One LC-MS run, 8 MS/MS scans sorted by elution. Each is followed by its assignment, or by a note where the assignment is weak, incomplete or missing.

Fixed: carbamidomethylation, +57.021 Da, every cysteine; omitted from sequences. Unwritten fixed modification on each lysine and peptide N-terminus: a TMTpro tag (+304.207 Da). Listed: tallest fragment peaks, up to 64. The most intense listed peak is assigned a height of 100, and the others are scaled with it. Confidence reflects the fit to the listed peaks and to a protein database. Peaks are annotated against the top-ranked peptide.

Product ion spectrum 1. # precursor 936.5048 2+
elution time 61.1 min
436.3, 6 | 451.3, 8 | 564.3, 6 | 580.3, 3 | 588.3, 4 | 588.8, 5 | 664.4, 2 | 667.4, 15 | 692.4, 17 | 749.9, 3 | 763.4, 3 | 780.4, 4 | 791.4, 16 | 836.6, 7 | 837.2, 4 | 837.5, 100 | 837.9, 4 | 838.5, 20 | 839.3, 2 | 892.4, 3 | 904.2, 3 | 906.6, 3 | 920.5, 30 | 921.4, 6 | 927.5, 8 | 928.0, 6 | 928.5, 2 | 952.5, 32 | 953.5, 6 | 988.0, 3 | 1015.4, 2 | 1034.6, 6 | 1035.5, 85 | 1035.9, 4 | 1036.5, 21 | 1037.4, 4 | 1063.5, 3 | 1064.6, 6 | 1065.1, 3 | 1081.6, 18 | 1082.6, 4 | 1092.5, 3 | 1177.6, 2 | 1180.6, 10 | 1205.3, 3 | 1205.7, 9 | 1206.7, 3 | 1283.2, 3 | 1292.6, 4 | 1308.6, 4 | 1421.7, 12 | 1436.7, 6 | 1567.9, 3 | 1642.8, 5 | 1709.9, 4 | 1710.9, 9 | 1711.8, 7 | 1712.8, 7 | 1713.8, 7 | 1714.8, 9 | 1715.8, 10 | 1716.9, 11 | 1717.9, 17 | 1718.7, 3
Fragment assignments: 451.3: y1 +K; 580.3: y2 +E; 667.4: y3 +S; 780.4: y4 +L; 837.5: y5 +G; 952.5: y6 +N(+0.98); 1081.6: y7 +E; 1180.6: y8 +V; 1308.6: y9 +Q; 1436.7: y10 +Q; 436.3: b1 +M; 564.3: b2 +Q; 692.4: b3 +Q; 791.4: b4 +V; 920.5: b5 +E; 1035.5: b6 +N(+0.98); 1092.5: b7 +G; 1205.7: b8 +L; 1292.6: b9 +S; 1421.7: b10 +E; 1063.5: y7-H2O; 664.4: a3; 1177.6: a8; 927.5: parent-H2O²⁺; 921.4: b5+i; 953.5: y6+i; 1082.6: y7+i; 1206.7: b8+i
Match: MQQVEN(+0.98)GLSEK, 98%
PTMs: deamidation on N6; Precursor error: -0.3 ppm; Measured neutral mass: 1870.995 Da

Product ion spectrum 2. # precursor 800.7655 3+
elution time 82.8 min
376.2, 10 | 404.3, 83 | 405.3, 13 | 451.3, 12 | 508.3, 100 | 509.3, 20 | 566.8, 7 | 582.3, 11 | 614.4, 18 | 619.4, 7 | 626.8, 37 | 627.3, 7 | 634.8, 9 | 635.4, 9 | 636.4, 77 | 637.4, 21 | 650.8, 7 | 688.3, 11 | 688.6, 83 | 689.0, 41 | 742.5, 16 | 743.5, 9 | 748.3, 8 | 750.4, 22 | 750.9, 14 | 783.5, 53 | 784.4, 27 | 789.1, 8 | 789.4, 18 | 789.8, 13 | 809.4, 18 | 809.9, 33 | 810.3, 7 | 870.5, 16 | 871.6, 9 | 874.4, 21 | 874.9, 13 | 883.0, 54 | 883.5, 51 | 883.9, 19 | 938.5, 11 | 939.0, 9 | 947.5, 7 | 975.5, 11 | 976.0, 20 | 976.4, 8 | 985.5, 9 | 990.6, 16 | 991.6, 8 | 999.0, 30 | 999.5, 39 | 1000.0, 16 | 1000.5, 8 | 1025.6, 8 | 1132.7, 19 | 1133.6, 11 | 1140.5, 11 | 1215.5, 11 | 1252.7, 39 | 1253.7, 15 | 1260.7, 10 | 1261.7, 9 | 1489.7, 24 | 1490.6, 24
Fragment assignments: 451.3: y1 +K; 508.3: y2 +G; 636.4: y3 +Q; 783.5: y4 +F; 1025.6: y6 +NQ; 1140.5: y7 +D; 634.8: y8²⁺ +Q; 999.5: y14²⁺; 404.3: b1 +V; 614.4: b3 +PL; 742.5: b4 +Q; 870.5: b5 +Q; 985.5: b6 +N(+0.98); 1132.7: b7 +F; 566.8: b7²⁺; 1260.7: b8 +Q; 688.6: b9²⁺ +D; 1489.7: b10 +N; 809.4: b11²⁺ +Q; 883.0: b12²⁺ +F; 976.0: b14²⁺ +QG; 619.4: y3-NH3; 376.2: a1; 405.3: b1+i; 509.3: y2+i; 637.4: y3+i; 743.5: b4+i; 784.4: y4+i; 871.6: b5+i; 1133.6: b7+i; 1261.7: b8+i; 1490.6: b10+i
Match: VPLQQN(+0.98)FQDNQFQGK, 60% or VPLQQ(+0.98)NFQDNQFQGK, 25% or VPLQ(+0.98)QNFQDNQFQGK, 15%
Measured neutral mass: 2399.275 Da

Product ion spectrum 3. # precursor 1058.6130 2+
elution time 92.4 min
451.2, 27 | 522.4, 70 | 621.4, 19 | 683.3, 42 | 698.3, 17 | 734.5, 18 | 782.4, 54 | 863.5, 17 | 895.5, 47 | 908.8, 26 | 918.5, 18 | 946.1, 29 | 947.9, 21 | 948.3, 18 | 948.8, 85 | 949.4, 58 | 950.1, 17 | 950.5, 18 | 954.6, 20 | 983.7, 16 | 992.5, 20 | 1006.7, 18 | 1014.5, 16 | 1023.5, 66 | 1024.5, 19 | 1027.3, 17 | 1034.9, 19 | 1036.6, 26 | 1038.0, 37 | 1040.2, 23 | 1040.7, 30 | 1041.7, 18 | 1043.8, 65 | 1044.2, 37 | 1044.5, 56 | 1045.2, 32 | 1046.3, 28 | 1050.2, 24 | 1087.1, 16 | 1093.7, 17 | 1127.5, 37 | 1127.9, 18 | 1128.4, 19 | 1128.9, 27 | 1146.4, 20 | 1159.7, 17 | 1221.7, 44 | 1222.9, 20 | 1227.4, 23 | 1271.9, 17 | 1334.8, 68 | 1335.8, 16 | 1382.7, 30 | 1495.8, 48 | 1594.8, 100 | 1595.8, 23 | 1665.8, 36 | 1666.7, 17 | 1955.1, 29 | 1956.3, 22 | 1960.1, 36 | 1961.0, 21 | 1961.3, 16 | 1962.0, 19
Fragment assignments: 451.2: y1 +K; 522.4: y2 +A; 621.4: y3 +V; 734.5: y4 +L; 863.5: y5 +E; 992.5: y6 +E; 1093.7: y7 +T; 1221.7: y8 +Q; 1334.8: y9 +L; 683.3: b3 +TNY; 782.4: b4 +V; 895.5: b5 +L; 1023.5: b6 +Q; 1382.7: b9 +TEE; 1495.8: b10 +L; 1594.8: b11 +V; 1665.8: b12 +A; 1024.5: b6+i; 1335.8: y9+i; 1595.8: b11+i; 1666.7: b12+i
Match: TNYVLQTEELVAK, 99%
PTMs: only the fixed ones; Precursor error: +2.0 ppm; Measured neutral mass: 2115.211 Da

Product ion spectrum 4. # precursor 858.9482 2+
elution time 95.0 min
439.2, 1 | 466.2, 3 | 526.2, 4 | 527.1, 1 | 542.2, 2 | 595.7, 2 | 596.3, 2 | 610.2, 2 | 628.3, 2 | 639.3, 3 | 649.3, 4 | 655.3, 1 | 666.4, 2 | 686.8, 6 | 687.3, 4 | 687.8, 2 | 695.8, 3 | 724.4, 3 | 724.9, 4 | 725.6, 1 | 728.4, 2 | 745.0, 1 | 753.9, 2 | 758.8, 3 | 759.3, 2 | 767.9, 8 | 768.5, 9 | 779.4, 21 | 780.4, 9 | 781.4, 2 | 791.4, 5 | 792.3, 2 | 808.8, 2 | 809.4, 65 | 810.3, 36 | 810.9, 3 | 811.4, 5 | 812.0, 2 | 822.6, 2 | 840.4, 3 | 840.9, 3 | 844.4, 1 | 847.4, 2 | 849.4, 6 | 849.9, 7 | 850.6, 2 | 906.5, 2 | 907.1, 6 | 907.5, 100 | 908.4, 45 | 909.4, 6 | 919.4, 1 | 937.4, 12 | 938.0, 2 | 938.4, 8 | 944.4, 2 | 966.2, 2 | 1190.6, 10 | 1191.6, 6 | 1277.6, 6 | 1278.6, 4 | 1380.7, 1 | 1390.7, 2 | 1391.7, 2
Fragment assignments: 908.4: y6; 809.4: b4; 791.4: b4-H2O; 849.9: parent-H2O²⁺; 792.3: b4-H2O+i; 810.3: b4+i; 909.4: y6+i
Match: CTWGPSESGK, 30% or none of these, 70%
Measured neutral mass: 1715.882 Da

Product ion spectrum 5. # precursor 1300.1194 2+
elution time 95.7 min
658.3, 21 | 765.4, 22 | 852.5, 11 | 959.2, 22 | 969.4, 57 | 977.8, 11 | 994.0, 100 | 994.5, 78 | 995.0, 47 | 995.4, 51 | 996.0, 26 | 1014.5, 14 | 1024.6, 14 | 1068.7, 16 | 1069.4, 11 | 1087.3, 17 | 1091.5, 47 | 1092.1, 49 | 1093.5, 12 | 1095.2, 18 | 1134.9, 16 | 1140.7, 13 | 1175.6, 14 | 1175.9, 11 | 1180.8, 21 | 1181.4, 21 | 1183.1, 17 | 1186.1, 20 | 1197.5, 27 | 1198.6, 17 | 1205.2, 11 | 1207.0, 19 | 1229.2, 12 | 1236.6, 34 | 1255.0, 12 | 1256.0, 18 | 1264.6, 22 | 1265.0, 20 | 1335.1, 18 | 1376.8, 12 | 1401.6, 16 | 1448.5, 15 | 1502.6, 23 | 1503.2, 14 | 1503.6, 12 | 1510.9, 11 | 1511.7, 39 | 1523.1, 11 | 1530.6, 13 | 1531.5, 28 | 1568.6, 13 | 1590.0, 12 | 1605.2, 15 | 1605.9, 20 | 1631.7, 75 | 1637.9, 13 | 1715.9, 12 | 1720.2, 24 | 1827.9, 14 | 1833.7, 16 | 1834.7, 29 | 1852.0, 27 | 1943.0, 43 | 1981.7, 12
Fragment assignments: 959.2: y7; 1087.3: y9 +GA; 1401.6: y12 +SNL; 1530.6: y13 +E; 1833.7: y16 +SSE; 765.4: b4; 852.5: b5 +S; 1068.7: b7 +SE; 1197.5: b8 +E; 1511.7: b11 +SNL; 1568.6: b12 +G; 1069.4: y9-H2O; 1198.6: b8+i
Match: LSLFSSEESNLGANNYDDYR with an M+1 precursor, 90%
PTMs: only the fixed ones; Measured neutral mass: 2598.224 Da (M+1 peak)

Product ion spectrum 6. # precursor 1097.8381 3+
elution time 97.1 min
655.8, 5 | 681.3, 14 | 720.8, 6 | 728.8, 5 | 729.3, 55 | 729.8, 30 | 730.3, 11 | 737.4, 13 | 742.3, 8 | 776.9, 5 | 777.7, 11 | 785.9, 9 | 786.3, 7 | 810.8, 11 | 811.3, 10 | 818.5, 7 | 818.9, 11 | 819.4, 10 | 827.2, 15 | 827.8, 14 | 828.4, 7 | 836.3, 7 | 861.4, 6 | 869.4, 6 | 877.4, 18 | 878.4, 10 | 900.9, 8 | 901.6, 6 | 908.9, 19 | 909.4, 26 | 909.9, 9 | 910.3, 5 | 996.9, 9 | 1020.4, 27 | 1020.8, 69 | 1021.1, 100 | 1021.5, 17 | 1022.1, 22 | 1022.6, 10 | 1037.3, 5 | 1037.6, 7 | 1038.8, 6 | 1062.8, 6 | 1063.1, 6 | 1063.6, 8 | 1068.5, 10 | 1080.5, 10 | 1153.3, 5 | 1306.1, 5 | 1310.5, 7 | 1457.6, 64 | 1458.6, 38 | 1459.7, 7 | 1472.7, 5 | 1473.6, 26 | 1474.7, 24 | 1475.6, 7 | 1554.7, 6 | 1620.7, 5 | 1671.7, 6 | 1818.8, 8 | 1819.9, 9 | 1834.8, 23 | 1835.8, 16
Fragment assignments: 742.3: y3 +CMK; 1620.7: y10; 810.8: y10²⁺; 861.4: y11²⁺ +T; 1306.1: y19²⁺; 681.3: b3 +DFN; 877.4: b5 +PV; 1037.6: b6 +C; 1310.5: b9 +GTD; 655.8: b9²⁺; 785.9: b11²⁺ +M(+15.99)I; 1671.7: b12 +T; 836.3: b12²⁺; 1020.4: b6-NH3; 776.9: b11-H2O²⁺; 827.2: b12-H2O²⁺; 729.3: y9²⁺ or b10²⁺; 908.9: b13-H2O²⁺ or y12-H2O²⁺; 1457.6: y9 or b10; 1834.8: b13 or y12; 878.4: b5+i; 1038.8: b6+i
Match: DFNPVCGTDM(+15.99)ITYPN(+0.98)ECTLCMK, 45% or DFNPVCGTDMITYPN(+0.98)ECTLCM(+15.99)K, 45% or none of these, 10%
Measured neutral mass: 3290.492 Da

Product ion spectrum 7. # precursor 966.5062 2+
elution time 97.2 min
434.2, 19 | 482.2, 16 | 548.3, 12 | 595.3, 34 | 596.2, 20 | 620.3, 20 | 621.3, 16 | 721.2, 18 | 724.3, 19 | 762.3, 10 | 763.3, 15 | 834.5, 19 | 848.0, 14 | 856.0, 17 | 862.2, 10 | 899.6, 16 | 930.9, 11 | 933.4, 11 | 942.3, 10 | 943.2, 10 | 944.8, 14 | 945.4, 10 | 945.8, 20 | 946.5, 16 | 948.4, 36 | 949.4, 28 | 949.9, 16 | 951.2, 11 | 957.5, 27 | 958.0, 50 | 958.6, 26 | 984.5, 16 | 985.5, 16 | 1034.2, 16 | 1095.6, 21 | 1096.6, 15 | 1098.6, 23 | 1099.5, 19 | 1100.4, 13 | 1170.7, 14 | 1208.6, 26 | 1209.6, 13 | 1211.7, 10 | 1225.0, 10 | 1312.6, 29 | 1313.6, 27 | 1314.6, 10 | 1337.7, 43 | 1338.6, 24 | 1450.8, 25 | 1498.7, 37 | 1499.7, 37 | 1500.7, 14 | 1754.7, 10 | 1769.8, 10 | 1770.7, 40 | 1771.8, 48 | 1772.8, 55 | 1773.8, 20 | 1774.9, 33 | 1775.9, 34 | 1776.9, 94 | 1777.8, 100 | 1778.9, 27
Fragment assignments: 482.2: y4; 595.3: y5 +I; 724.3: y6 +E; 984.5: y8 +FL; 1098.6: y9 +N; 1211.7: y10 +L; 1312.6: y11 +T; 1498.7: y13 +GE; 434.2: b1 +Q(+0.98); 620.3: b3 +GE; 721.2: b4 +T; 834.5: b5 +L; 948.4: b6 +N; 1095.6: b7 +F; 1208.6: b8 +L; 1337.7: b9 +E; 1450.8: b10 +I; 957.5: parent-H2O²⁺; 949.4: b6+i; 1096.6: b7+i; 1099.5: y9+i; 1209.6: b8+i; 1313.6: y11+i; 1338.6: b9+i; 1499.7: y13+i
Match: Q(+0.98)GETLNFLEIGYSR, 98%
PTMs: deamidation on Q1; Precursor error: +0.9 ppm; Measured neutral mass: 1930.998 Da

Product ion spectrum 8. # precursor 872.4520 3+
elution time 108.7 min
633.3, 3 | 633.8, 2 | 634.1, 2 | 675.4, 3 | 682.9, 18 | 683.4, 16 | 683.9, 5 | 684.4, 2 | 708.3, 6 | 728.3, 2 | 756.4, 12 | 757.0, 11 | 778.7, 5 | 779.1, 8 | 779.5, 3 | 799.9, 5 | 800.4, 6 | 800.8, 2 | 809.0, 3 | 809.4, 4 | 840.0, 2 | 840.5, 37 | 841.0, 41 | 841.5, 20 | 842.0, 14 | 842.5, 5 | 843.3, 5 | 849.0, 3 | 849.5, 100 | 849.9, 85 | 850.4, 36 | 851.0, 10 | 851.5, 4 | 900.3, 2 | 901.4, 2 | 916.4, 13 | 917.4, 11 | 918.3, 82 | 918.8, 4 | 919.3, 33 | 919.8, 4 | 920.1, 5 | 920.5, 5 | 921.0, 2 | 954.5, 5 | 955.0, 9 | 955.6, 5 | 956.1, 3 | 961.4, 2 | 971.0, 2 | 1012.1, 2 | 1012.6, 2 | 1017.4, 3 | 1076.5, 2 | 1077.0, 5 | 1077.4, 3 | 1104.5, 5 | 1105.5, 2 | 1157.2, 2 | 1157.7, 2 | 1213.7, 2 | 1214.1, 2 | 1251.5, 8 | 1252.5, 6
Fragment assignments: 708.3: y6; 918.3: y8 +PI; 1017.4: y9 +V; 1104.5: y10 +S; 1251.5: y11 +F; 675.4: b4; 682.9: b10²⁺; 756.4: b11²⁺ +F; 799.9: b12²⁺ +S; 849.5: b13²⁺ +V; 955.0: b15²⁺ +PI; 1076.5: b17²⁺ +DQ(+0.98); 900.3: y8-H2O; 840.5: b13-H2O²⁺; 1105.5: y10+i; 1252.5: y11+i
Match: SLGLPENHIVFSVPIDQ(+0.98)CIDG, 90%
PTMs: deamidation on Q17; Precursor error: +2.6 ppm; Measured neutral mass: 2614.334 Da

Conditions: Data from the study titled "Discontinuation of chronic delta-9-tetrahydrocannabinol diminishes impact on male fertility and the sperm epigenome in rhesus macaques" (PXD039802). Sample species: Macaca mulatta. Conditions of this sample: run type: fraction series; material: seminal fluid; mixed conditions: pre-THC, moderate THC, heavy THC and post-discontinuation samples plus pooled reference. Peptides were produced with trypsin as the protease. Acquisition instrument: Orbitrap Fusion. Low-resolution MS/MS; allow 0.5 m/z on fragment masses.